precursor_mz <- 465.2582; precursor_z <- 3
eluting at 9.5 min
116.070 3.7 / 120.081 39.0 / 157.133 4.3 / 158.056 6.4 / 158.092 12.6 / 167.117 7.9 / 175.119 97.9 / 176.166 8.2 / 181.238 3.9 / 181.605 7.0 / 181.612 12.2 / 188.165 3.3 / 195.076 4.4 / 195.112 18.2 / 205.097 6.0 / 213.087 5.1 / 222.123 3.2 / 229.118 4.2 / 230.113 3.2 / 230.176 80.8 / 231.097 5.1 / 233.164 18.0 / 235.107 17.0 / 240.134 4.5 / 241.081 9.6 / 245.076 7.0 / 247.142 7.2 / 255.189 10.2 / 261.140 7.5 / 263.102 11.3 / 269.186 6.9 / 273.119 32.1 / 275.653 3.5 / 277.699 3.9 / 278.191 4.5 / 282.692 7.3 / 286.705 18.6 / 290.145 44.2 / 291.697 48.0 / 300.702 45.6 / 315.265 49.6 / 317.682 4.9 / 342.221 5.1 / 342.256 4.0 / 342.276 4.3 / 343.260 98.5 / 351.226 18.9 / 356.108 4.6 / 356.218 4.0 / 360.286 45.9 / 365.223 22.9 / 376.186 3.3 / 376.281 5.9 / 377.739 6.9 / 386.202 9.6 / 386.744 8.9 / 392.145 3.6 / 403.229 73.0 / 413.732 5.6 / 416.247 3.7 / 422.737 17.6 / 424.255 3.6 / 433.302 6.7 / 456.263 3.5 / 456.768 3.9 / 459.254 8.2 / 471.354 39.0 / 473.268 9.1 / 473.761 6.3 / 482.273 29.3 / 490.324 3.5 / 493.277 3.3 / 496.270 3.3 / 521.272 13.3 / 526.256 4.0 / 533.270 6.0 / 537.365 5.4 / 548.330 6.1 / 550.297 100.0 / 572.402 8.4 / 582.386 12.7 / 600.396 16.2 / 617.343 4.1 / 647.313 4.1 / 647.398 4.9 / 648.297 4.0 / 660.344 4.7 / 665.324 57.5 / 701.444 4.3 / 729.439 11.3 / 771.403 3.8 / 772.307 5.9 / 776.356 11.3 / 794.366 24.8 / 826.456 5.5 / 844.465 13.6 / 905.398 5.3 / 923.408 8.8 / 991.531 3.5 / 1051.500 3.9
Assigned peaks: y1 +R = 175.119, y2 +D = 290.145, y3 +I = 403.229, y4 +F = 550.297, y4++ = 275.653, y5 +D = 665.324, y6 +E = 794.366, y7 +E = 923.408, b2 +IK[+229.1629] = 471.354, b3 +E = 600.396, b3++ = 300.702, b4 +E = 729.439, b4++ = 365.223, b5 +D = 844.465, b5++ = 422.737, b6 +F = 991.531, b6++ = 496.270, y1-NH3 = 158.092, y2-NH3 = 273.119, y3-NH3 = 386.202, y4-NH3 = 533.270, y5-H2O = 647.313, y5-NH3 = 648.297, y6-H2O = 776.356, y7-H2O = 905.398, b3-H2O = 582.386, b3-H2O++ = 291.697, b4-H2O++ = 356.218, b5-H2O = 826.456, b5-H2O++ = 413.732, a3 = 572.402, a4 = 701.444, p-H2O+++ = 459.254, ID internal = 229.118, DF-CO internal = 235.107, ED internal = 245.076, DF internal = 263.102, DFI internal = 376.186, EDF internal = 392.145, imm. F = 120.081
ID: IK[+229.1629]EEDFIDR (near certain, 99%)
Monoisotopic mass: 1392.7452 Da | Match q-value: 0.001 | Neutral mass: 1392.753 Da | Order not shown by the fragments: I1-K2

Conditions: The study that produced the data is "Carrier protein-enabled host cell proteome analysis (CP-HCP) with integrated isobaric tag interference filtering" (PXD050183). Sample origin: Escherichia coli. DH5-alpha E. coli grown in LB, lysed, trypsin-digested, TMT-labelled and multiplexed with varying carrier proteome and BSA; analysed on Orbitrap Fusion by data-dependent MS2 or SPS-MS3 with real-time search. The sample: strain: DH5-alpha; material: cell lysate digest; medium: LB broth. The proteins were cleaved with trypsin. Mass spectrometer: Orbitrap Fusion. Fragmentation method: HCD.